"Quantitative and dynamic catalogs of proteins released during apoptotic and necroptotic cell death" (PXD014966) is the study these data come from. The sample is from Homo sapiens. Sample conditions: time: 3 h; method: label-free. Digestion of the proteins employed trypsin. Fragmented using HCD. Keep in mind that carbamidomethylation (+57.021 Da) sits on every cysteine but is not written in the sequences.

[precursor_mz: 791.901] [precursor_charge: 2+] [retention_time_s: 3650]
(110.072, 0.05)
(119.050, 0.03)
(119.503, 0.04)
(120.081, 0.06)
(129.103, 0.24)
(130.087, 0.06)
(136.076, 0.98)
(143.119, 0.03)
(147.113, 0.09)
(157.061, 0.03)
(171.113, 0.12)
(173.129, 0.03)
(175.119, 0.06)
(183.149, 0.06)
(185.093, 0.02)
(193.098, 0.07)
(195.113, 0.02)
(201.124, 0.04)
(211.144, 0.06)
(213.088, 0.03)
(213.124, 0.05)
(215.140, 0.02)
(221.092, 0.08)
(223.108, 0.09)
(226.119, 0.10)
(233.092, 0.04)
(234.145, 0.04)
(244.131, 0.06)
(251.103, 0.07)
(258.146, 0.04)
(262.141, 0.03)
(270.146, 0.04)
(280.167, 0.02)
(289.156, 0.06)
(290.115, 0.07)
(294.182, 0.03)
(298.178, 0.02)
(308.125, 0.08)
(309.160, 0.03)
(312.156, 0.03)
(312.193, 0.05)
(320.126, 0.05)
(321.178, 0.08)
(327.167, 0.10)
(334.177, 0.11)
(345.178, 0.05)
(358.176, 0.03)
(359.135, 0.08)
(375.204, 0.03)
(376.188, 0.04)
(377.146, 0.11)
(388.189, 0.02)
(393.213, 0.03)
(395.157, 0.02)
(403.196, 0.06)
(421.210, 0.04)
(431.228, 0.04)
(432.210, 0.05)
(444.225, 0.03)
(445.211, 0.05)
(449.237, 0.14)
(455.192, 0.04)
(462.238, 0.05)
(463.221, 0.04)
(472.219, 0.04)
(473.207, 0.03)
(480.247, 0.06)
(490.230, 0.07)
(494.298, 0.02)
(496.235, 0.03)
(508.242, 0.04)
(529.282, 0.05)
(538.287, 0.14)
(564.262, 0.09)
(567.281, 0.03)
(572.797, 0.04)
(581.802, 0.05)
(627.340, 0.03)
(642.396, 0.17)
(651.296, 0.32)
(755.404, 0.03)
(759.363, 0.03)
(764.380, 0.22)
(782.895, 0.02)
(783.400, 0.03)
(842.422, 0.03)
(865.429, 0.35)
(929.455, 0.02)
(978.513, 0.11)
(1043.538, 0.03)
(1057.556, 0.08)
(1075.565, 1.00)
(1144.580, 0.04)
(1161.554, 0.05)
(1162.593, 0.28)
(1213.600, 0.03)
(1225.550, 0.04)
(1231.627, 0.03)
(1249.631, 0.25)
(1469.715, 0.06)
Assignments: 147.113: y1+ +K, 234.145: y2+ +S, 321.178: y3+ +S, 449.237: y4+ +Q, 564.262: y5+ +D, 651.296: y6+ +S, 764.380: y7+ +L, 865.429: y8+ +T, 978.513: y9+ +L, 1075.565: y10+ +P, 538.287: y10++, 1162.593: y11+ +S, 581.802: y11++, 1249.631: y12+ +S, 1469.715: y14+ +GY, 171.113: b2+ +IG, 334.177: b3+ +Y, 421.210: b4+ +S, 508.242: b5+ +S, 129.103: y1-H2O+, 130.087: y1-NH3+, 431.228: y4-H2O+, 432.210: y4-NH3+, 1057.556: y10-H2O+, 529.282: y10-H2O++, 1144.580: y11-H2O+, 572.797: y11-H2O++, 1231.627: y12-H2O+, 403.196: b4-H2O+, 490.230: b5-H2O+, 143.119: a2+, 393.213: a4+, 480.247: a5+, 782.895: p-H2O++, 173.129: internal-LS-CO, 183.149: internal-PL-CO, 185.093: internal-SP, 193.098: internal-GY-CO, 201.124: internal-LS, 211.144: internal-PL, 215.140: internal-LT, 221.092: internal-GY, 223.108: internal-YS-CO, 233.092: internal-YS-H2O, 251.103: internal-YS, 280.167: internal-SPL-H2O, 290.115: internal-GYS-H2O, 294.182: internal-PLT-H2O, 298.178: internal-SPL, 308.125: internal-GYS, 312.193: internal-PLT, 395.157: internal-GYSS, 627.340: internal-PLTLSD, 136.076: immonium Y, 783.400: p-H2O++ 13C
Suggested sequence: IGYSSPLTLSDQSSK
Chance of being right: 0.99
Mods: none
Monoisotopic mass: 1581.7886 Da
Matched intensity: 76%
Bond coverage: 14 of 14
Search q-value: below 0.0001
Protein match: Long-chain-fatty-acid--CoA ligase 4 (ACSL4, O60488)
Organism: Homo sapiens
Order taken from the database: none